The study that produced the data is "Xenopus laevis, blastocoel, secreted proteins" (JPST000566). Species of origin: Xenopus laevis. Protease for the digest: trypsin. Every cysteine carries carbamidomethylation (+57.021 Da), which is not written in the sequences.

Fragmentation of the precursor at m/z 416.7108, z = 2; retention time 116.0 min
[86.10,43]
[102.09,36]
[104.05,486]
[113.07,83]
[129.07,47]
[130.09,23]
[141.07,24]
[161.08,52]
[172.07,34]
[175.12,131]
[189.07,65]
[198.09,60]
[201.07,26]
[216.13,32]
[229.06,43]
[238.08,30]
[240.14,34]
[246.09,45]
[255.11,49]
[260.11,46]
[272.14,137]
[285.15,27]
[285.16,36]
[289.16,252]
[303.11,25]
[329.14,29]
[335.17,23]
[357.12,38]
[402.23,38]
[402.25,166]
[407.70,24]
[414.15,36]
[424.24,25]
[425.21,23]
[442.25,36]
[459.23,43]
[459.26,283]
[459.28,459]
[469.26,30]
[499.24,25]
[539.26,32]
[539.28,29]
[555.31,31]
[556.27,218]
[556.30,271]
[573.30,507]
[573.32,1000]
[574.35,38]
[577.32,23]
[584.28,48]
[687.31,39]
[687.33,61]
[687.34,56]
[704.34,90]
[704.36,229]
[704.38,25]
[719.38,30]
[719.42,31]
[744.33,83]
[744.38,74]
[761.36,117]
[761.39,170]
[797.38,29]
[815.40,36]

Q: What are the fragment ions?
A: 175.12 -> y1 | 289.16 -> y2 | 402.25 -> y3 | 459.26 -> y4 | 573.30 -> y5 | 704.36 -> y6 | 761.36 -> y7 | 129.07 -> b2 | 260.11 -> b3 | 272.14 -> y2-17 | 442.25 -> y4-17 | 556.27 -> y5-17 | 687.33 -> y6-17 | 744.33 -> y7-17 | 357.12 -> b4-17 | 414.15 -> b5-17 | 407.70 -> parent-18^2+ | 161.08 -> int(GM-28) | 189.07 -> int(GM) | 246.09 -> int(MN) | 86.10 -> immonium L/I | 104.05 -> immonium M

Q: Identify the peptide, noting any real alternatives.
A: AGMNGINR
Confidence: 99%

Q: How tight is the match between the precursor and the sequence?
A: Calc. m/z 416.7083, error +5.9 ppm.